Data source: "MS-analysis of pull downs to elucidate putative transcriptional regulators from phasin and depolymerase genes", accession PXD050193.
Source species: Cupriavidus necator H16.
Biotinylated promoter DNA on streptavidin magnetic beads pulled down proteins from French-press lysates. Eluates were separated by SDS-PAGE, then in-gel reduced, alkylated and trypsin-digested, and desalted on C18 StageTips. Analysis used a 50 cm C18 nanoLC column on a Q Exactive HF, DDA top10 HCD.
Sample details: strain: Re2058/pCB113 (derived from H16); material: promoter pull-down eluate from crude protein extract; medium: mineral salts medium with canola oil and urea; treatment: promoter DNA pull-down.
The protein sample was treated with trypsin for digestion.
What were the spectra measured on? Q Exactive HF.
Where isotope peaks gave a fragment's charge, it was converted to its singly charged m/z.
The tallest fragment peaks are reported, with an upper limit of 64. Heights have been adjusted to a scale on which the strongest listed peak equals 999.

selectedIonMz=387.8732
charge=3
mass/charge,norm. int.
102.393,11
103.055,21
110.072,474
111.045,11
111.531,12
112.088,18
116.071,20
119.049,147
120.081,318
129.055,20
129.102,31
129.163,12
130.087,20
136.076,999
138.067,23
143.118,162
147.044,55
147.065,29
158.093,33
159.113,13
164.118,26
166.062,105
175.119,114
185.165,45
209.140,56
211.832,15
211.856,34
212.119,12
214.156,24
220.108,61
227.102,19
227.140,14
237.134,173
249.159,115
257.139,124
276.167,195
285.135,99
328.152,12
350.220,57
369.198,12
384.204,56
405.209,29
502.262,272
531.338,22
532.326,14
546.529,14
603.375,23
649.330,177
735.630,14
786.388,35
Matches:
1) YIVHFPETR (0.99)
Molecular formula: C55H80N14O14
Calculated monoisotopic mass: 1160.5978 Da
Intensity explained: 77%
From protein: Phosphoenolpyruvate carboxykinase [GTP] (pepck, Q0K5F4)
Location: 207-215
Organism: Cupriavidus necator
Observed mass: 1160.598 Da
Stretches of unproven order: Y1-V3
What each peak is:
ion	m/z
y1	175.12
y2	276.17
y3	405.21
y4	502.26
y5	649.33
y6	786.39
y1-17	158.09
a2	249.16
internal-VH-28	209.14
internal-PE	227.10
internal-VH	237.13
internal-HF-28	257.14
internal-HF	285.14
internal-PET	328.15
internal-IVH	350.22
internal-VHF	384.20
imm(H)	110.07
imm(R-17)	112.09
imm(F)	120.08
imm(Y)	136.08